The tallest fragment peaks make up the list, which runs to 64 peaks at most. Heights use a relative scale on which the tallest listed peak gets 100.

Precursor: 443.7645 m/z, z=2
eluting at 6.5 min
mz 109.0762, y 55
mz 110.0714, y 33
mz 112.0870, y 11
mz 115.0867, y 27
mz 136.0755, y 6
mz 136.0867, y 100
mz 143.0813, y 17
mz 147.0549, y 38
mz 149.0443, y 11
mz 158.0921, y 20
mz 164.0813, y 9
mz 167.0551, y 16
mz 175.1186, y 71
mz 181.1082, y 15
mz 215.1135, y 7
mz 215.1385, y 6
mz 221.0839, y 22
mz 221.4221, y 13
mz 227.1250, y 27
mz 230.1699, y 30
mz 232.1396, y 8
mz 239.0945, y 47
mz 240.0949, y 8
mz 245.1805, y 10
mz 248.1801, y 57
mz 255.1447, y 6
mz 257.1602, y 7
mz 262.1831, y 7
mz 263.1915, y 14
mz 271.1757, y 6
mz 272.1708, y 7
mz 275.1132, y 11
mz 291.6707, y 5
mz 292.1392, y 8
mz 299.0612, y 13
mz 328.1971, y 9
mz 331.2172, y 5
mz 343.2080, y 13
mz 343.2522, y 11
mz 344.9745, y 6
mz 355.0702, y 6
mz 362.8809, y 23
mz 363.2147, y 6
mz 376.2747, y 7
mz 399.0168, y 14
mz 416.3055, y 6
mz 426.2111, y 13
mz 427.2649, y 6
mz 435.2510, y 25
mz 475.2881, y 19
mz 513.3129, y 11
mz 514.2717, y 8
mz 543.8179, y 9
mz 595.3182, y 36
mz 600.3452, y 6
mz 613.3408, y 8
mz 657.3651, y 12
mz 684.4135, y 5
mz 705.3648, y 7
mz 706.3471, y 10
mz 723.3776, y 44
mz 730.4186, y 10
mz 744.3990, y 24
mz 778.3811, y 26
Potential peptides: {"RGSNVVVR": "75%"}
Observed mass: 885.514 Da
Peak assignments: {"y1+": 175.1186, "y7+": 730.4186, "b5+": 514.2717, "b6+": 613.3408, "y1-NH3+": 158.0921, "y2-NH3+": 257.1602, "y6-H2O++": 328.1971, "precursor-NH3++": 435.2510, "imm R-NH3": 112.0870}

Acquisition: Taxonomy: Oceanidesulfovibrio marinus. The sample: run type: fraction series; strain: CS1; material: cells. Protease for the digest: trypsin. Fragment spectra were generated by HCD and measured on Q Exactive Plus.